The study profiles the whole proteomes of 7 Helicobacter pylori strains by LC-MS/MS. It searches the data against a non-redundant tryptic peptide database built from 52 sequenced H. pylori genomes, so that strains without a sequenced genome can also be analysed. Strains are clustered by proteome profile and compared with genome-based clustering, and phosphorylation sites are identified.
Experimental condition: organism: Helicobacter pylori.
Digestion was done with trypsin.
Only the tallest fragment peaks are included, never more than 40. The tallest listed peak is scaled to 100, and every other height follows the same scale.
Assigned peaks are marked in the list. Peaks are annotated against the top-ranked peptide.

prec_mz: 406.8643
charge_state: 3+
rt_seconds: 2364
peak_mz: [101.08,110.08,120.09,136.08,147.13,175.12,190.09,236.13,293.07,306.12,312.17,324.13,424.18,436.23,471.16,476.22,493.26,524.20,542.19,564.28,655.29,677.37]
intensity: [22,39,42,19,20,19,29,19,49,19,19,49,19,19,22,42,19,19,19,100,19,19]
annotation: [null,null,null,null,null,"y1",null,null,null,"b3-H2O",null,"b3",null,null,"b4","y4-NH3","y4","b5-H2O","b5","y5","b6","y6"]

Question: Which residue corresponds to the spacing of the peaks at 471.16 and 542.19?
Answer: gap=71.03; residue=alanine (A); residue mass=71.04

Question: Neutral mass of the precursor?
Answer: 1217.571 Da. Working: subtract the proton mass 1.00728 from the m/z, then multiply by 3.

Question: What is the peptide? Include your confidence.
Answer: HADM[+15.9949]AIAFGNR, confident

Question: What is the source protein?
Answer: 4-hydroxy-3-methylbut-2-en-1-yl diphosphate synthase (flavodoxin) (ispG, O25342, Helicobacter pylori), residues 309 to 319.

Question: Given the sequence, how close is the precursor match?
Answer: The deviation from the calculated m/z of 406.8610 is +8.1 ppm.

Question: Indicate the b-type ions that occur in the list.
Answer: b3, b4, b5 and b6.

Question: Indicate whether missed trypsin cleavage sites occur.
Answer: The peptide contains none.